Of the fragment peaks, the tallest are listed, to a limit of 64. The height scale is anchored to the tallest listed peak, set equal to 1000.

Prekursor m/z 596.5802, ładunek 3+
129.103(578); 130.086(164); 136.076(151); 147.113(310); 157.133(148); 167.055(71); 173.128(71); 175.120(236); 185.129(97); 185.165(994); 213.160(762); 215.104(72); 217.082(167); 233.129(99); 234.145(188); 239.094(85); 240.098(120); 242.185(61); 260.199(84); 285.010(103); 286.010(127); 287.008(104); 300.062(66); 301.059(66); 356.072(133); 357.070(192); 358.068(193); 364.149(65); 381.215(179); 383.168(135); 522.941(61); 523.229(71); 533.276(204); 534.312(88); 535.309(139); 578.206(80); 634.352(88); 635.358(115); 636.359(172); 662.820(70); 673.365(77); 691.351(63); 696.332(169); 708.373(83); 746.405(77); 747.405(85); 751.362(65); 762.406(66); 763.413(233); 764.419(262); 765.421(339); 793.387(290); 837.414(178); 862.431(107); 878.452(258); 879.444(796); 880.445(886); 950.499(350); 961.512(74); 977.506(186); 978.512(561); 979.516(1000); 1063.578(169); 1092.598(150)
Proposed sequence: MGGGGAM[Oxidation]NMGDPYGSGGQK [65%]; MGGGGAMNM[Oxidation]GDPYGSGGQK [10%]; M[Oxidation]GGGGAMNMGDPYGSGGQK [10%]
Protein: Splicing factor, proline- and glutamine-rich (SFPQ, P23246)
Organism: Homo sapiens
Precursor neutral mass: 1786.719 Da
Peak identities (first sequence): 129.103: y1-H2O, 147.113: y1, 793.387: y8, 696.332: y7, 130.086: y1-NH3, 136.076: imm. Y, 578.206: b7

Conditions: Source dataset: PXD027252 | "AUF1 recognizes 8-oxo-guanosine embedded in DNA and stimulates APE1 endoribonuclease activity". Material from Homo sapiens was analysed. Pull-down with biotinylated dsDNA oligonucleotide baits; tryptic peptides on Acclaim PepMap RSLC C18 nano column, 125 min gradient, Q Exactive Plus data-dependent top-15 acquisition. The peptides come from proteins digested with trypsin. Fragmentation used: HCD.